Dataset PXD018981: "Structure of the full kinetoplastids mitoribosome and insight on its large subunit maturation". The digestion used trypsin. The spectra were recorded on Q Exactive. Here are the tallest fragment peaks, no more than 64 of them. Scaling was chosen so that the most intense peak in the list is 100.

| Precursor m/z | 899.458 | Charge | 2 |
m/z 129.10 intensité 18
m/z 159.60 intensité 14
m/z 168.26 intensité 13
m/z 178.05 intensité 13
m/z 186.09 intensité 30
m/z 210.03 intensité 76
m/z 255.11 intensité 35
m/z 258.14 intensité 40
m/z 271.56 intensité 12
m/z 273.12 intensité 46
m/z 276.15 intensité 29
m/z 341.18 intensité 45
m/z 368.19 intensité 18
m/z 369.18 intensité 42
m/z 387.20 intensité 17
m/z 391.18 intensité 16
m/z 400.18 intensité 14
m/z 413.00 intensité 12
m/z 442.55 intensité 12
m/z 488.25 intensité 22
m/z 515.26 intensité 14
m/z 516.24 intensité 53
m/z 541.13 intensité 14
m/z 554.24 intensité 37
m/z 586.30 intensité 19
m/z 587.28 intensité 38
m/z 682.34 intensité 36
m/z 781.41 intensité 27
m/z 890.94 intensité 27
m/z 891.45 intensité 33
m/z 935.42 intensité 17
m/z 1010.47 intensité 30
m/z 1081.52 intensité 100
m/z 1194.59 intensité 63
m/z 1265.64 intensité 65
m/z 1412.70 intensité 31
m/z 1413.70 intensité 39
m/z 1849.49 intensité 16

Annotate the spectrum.
276.15 y2 +EK | 391.18 y3 +D | 554.24 y4 +Y | 682.34 y5 +K | 781.41 y6 +V | 1010.47 y8 +ND | 1081.52 y9 +A | 1194.59 y10 +I | 1265.64 y11 +A | 1412.70 y12 +F | 186.09 b2 +QG | 273.12 b3 +S | 129.10 y1-18 | 258.14 y2-18 | 255.11 b3-18 | 368.19 b4-18 | 369.18 b4-17 | 515.26 b5-18 | 516.24 b5-17 | 586.30 b6-18 | 587.28 b6-17 | 890.94 prec-17^2 | 400.18 internal-ANDV | 1413.70 y12 M+1

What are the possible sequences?
1. QGSLFAIANDVKYDEK: 99%

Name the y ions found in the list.
y2, y3, y4, y5, y6, y8, y9, y10, y11 and y12.

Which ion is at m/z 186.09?
At m/z 186.09 the ion is b2, which denotes the first 2 residues (QG), charge 1+.

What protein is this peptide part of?
30S ribosomal protein S8 (C3747_2g599, A0A2V2XTC2, Trypanosoma cruzi), residues 39 to 54 (shared; other genes: 4).